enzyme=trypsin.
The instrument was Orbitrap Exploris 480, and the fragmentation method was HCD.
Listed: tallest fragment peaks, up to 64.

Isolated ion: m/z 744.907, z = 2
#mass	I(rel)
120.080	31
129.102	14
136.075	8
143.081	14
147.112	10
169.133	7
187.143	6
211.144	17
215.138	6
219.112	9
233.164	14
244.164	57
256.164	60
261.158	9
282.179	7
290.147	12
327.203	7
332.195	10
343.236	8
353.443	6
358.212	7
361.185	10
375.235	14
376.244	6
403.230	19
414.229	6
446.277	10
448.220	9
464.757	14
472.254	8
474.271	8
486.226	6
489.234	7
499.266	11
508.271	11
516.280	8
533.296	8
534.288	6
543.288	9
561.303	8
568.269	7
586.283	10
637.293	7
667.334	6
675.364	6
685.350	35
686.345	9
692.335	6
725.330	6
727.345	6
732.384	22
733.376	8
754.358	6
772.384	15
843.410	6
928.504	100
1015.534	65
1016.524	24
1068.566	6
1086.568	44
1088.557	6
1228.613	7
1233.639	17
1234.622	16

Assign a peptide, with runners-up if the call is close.
AALFASPVGSSSAVPK
How sure: very high, 99%

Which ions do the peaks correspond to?
mz,ion
147.112,y1
244.164,y2
343.236,y3
675.364,y7
732.384,y8
928.504,y10
464.757,y10^2+
1015.534,y11
508.271,y11^2+
1086.568,y12
1233.639,y13
143.081,b2
256.164,b3
403.230,b4
474.271,b5
561.303,b6
129.102,y1-18
499.266,y11-18^2+
1068.566,y12-18
543.288,b6-18
375.235,a4
446.277,a5
219.112,internal FA
233.164,internal LF-28
261.158,internal LF
332.195,internal ALF
120.080,imm. F

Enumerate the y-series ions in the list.
y1, y2, y3, y7, y8, y10, y11, y12 and y13.

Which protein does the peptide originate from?
Kinetochore NuLl (knl-3, O76406), residues 14 to 29.